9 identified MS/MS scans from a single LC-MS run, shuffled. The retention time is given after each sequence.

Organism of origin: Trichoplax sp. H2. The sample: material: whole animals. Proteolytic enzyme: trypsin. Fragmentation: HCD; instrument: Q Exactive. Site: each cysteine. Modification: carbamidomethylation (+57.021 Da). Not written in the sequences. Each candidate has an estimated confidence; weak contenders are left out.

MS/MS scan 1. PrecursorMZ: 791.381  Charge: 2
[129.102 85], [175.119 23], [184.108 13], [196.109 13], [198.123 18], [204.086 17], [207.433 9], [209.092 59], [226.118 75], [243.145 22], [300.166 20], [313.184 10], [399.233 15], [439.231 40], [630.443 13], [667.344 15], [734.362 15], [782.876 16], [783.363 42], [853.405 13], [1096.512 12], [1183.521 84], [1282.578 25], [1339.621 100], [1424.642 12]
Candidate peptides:
1) NKGVSNEGEIDYTR [99%]
Interpreted peaks: 1339.621 -> y12 | 1183.521 -> y10 | 226.118 -> b2-NH3 | 439.231 -> y3 | 1282.578 -> y11 | 175.119 -> y1 | 243.145 -> b2 | 300.166 -> b3 | 782.876 -> prec-NH3^2 | 734.362 -> y13^2 | 399.233 -> b4 | 667.344 -> y5 | 853.405 -> y7
tR = 57.6 min

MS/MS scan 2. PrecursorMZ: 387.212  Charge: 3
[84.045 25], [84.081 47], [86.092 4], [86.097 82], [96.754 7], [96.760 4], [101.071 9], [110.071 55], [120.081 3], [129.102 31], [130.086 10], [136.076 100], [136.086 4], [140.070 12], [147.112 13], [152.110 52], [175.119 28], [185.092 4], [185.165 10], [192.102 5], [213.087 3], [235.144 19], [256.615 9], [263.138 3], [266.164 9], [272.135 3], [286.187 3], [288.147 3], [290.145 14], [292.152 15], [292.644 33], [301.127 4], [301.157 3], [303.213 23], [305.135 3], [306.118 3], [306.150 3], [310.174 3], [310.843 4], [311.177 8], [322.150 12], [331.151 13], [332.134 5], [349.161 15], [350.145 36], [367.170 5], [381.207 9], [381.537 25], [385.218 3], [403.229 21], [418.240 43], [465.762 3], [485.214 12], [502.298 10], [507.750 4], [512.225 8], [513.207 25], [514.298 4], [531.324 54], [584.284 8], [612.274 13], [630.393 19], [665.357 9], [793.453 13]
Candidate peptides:
1) QTHYVLDRK [99%]
Interpreted peaks: 136.076 -> Y immonium | 86.097 -> L/I immonium | 110.071 -> H immonium | 531.324 -> y4 | 152.110 -> y2^2 | 84.081 -> K-NH3 immonium | 418.240 -> y3 | 350.145 -> b3-NH3 | 129.102 -> y1-H2O | 513.207 -> b4-NH3 | 381.537 -> prec-NH3^3 | 84.045 -> Q-NH3 immonium | 303.213 -> y2 | 235.144 -> internal YV-CO | 630.393 -> y5 | 349.161 -> b3-H2O | 793.453 -> y6 | 612.274 -> b5-NH3 | 147.112 -> y1 | 130.086 -> y1-NH3 | 101.071 -> a1 | 256.615 -> b4-H2O^2 | 381.207 -> prec-H2O^3 | 266.164 -> y4^2 | 512.225 -> b4-H2O | 367.170 -> b3 | 514.298 -> y4-NH3 | 301.127 -> internal HY | 310.843 -> y7^3 | 286.187 -> y2-NH3 | 263.138 -> internal YV | 272.135 -> internal DR | 465.762 -> y7^2 | 306.150 -> b5-H2O^2 | 213.087 -> b2-NH3 | 385.218 -> internal LDR
tR = 41.5 min

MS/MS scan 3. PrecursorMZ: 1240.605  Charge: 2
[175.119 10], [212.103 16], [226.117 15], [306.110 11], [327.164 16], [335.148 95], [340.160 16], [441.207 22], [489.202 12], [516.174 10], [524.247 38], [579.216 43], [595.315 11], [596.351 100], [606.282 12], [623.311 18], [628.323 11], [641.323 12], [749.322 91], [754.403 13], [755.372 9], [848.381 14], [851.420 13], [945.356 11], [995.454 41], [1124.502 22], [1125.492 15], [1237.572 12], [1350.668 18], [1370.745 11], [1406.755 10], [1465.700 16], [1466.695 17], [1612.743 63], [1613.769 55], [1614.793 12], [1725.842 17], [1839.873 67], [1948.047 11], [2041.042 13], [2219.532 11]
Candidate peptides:
1) NPQTTVNIFDLIEFVGIEDCR [99%]
Interpreted peaks: 335.148 -> y2 | 749.322 -> y6 | 1839.873 -> y15 | 1612.743 -> y13 | 579.216 -> y4 | 995.454 -> y8 | 524.247 -> b5-H2O | 1124.502 -> y9 | 441.207 -> b4 | 1350.668 -> y11 | 623.311 -> b6-H2O | 1466.695 -> y12 iso1 | 1725.842 -> y14 | 1465.700 -> y12 | 340.160 -> b3 | 212.103 -> b2 | 327.164 -> internal PQT | 226.117 -> internal PQ | 848.381 -> y7 | 851.420 -> b8-NH3 | 641.323 -> b6 | 1614.793 -> b14-H2O | 1237.572 -> y10 | 175.119 -> y1 | 755.372 -> b7
tR = 423.4 min

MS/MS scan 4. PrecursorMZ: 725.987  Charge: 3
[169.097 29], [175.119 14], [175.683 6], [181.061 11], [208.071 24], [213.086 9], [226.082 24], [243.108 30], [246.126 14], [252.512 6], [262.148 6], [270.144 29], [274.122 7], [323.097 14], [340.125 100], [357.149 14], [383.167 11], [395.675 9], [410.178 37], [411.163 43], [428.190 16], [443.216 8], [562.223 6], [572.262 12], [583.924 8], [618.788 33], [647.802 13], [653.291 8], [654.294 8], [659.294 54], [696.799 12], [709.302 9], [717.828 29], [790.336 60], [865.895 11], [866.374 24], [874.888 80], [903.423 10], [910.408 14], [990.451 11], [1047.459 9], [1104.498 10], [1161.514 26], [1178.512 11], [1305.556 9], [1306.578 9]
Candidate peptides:
1) QNNAPATSSGSGGGSIMSEMHR [99%]
Interpreted peaks: 340.125 -> b3-NH3 | 874.888 -> y18^2 | 790.336 -> y6 | 659.294 -> y5 | 411.163 -> b4-NH3 | 410.178 -> b4-H2O | 243.108 -> b2 | 169.097 -> internal AP | 270.144 -> internal PAT | 1161.514 -> y11 | 226.082 -> b2-NH3 | 866.374 -> y18-NH3^2 | 428.190 -> b4 | 357.149 -> b3 | 175.119 -> y1 | 910.408 -> y19^2 | 696.799 -> y14^2 | 572.262 -> y4 | 865.895 -> y18-H2O^2 | 990.451 -> y8 | 1104.498 -> y10 | 903.423 -> y7 | 1047.459 -> y9 | 1305.556 -> y13 | 395.675 -> y6^2 | 443.216 -> y3 | 653.291 -> y13^2
tR = 97.4 min

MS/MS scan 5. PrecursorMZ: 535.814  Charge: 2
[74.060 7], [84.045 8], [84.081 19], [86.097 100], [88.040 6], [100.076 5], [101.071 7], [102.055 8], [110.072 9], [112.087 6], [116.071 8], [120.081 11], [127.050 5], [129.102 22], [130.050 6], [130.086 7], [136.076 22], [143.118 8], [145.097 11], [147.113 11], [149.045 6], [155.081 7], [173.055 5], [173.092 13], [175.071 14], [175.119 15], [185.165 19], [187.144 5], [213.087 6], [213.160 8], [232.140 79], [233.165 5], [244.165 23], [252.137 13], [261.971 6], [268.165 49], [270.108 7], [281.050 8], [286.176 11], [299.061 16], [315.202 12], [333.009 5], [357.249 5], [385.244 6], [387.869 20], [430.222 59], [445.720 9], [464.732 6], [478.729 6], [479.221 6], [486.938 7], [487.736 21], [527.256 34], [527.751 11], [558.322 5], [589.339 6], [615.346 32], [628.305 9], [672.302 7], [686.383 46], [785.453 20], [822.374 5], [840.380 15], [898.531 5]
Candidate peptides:
1) ATLVAGSGVAPK [99%]
Interpreted peaks: 86.097 -> L/I immonium | 268.165 -> b3-H2O | 686.383 -> y8 | 615.346 -> y7 | 244.165 -> y2 | 129.102 -> y1-H2O | 785.453 -> y9 | 84.081 -> K-NH3 immonium | 173.092 -> b2 | 315.202 -> y3 | 147.113 -> y1 | 145.097 -> a2 | 286.176 -> b3 | 155.081 -> b2-H2O | 130.086 -> y1-NH3 | 74.060 -> T immonium | 385.244 -> b4 | 898.531 -> y10 | 357.249 -> a4 | 558.322 -> y6
tR = 87.7 min

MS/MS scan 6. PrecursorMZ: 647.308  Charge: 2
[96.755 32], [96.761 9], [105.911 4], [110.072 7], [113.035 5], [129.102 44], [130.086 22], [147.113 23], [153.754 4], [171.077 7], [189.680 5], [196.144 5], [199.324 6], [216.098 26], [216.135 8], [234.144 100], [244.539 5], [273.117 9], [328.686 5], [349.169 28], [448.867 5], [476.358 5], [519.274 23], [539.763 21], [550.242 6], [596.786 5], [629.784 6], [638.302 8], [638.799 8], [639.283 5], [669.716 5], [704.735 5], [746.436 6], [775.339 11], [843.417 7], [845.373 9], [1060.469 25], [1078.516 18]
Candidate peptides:
1) TNGCDKVGIDSK [99%]
Interpreted peaks: 234.144 -> y2 | 129.102 -> y1-H2O | 349.169 -> y3 | 216.098 -> b2 | 1060.469 -> b10 | 519.274 -> y5 | 147.113 -> y1 | 130.086 -> y1-NH3 | 539.763 -> y10^2 | 1078.516 -> y10 | 775.339 -> b7 | 273.117 -> b3 | 216.135 -> y2-H2O | 638.799 -> prec-NH3^2 | 638.302 -> prec-H2O^2 | 746.436 -> y7 | 596.786 -> y11^2
tR = 41.9 min

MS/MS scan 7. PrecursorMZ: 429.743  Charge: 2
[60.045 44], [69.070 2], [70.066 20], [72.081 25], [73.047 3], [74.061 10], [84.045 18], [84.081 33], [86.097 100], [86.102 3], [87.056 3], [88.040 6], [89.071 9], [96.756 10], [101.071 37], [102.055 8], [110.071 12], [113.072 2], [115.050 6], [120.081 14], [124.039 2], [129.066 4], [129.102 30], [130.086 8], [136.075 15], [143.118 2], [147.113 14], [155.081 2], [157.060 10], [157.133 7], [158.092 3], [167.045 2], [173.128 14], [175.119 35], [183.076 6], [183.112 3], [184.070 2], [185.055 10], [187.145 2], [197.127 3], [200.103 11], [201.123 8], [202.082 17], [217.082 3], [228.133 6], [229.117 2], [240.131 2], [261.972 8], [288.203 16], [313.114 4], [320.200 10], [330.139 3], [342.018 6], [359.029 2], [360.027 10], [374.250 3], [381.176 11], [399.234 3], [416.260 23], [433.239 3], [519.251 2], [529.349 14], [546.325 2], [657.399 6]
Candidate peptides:
1) SNQLQIR [99%]
Interpreted peaks: 86.097 -> L/I immonium | 60.045 -> a1 | 101.071 -> Q immonium | 175.119 -> y1 | 416.260 -> y3 | 84.045 -> Q-NH3 immonium | 202.082 -> b2 | 288.203 -> y2 | 529.349 -> y4 | 185.055 -> b2-NH3 | 657.399 -> y5 | 313.114 -> b3-NH3 | 330.139 -> b3 | 87.056 -> N immonium | 399.234 -> y3-NH3 | 158.092 -> y1-NH3 | 184.070 -> b2-H2O
tR = 58.2 min

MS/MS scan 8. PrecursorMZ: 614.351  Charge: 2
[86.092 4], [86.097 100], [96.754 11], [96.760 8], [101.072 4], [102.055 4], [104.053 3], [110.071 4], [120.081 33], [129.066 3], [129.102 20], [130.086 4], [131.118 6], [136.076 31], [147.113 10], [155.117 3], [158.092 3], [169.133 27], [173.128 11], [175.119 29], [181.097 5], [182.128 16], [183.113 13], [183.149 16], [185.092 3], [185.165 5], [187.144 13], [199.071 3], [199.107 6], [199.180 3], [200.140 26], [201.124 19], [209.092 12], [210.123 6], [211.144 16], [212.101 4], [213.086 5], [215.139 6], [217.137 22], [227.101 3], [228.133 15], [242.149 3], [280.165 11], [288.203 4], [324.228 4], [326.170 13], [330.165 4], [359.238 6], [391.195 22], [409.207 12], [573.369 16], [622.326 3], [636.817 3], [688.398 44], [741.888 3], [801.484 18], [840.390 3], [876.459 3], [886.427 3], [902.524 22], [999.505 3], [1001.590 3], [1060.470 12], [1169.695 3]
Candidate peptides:
1) EPVTLDTLAIR [99%]
Interpreted peaks: 86.097 -> L/I immonium | 688.398 -> y6 | 175.119 -> y1 | 902.524 -> y8 | 801.484 -> y7 | 573.369 -> y5 | 326.170 -> b3 | 409.207 -> b4-H2O | 209.092 -> b2-H2O | 199.107 -> a2 | 359.238 -> y3 | 288.203 -> y2 | 102.055 -> a1 | 330.165 -> internal TLD | 1001.590 -> y9 | 158.092 -> y1-NH3 | 227.101 -> b2
tR = 212.9 min

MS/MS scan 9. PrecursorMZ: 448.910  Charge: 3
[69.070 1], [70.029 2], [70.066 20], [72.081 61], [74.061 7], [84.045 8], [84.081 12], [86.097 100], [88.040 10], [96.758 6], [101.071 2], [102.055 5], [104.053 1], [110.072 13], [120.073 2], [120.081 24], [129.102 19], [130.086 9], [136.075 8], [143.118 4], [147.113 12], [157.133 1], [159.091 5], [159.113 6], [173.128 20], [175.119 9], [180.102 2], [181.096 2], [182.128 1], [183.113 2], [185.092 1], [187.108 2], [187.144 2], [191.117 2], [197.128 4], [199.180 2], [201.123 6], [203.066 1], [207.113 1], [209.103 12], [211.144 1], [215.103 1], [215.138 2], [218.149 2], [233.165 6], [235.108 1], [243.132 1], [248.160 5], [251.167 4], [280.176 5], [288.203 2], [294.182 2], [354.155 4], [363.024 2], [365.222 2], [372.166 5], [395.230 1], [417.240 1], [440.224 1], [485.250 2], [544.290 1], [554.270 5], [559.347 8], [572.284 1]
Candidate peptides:
1) HAYLSVDPTLTK [99%]
Interpreted peaks: 86.097 -> L/I immonium | 72.081 -> V immonium | 173.128 -> internal LS-CO | 70.066 -> P immonium | 129.102 -> y1-H2O | 110.072 -> H immonium | 209.103 -> b2 | 84.081 -> K-NH3 immonium | 147.113 -> y1 | 88.040 -> D immonium | 130.086 -> y1-NH3 | 136.075 -> Y immonium | 559.347 -> y5 | 74.061 -> y1^2 | 201.123 -> internal LS | 159.113 -> internal SV-CO | 554.270 -> b5-H2O | 248.160 -> y2 | 372.166 -> b3 | 280.176 -> y5^2 | 197.128 -> internal TL-H2O | 354.155 -> b3-H2O | 187.144 -> internal TL-CO | 485.250 -> b4 | 187.108 -> internal SV | 215.138 -> internal TL | 183.113 -> internal LS-H2O | 235.108 -> internal AY | 215.103 -> internal VD | 207.113 -> internal AY-CO | 243.132 -> b4^2 | 572.284 -> b5 | 544.290 -> a5
tR = 132.1 min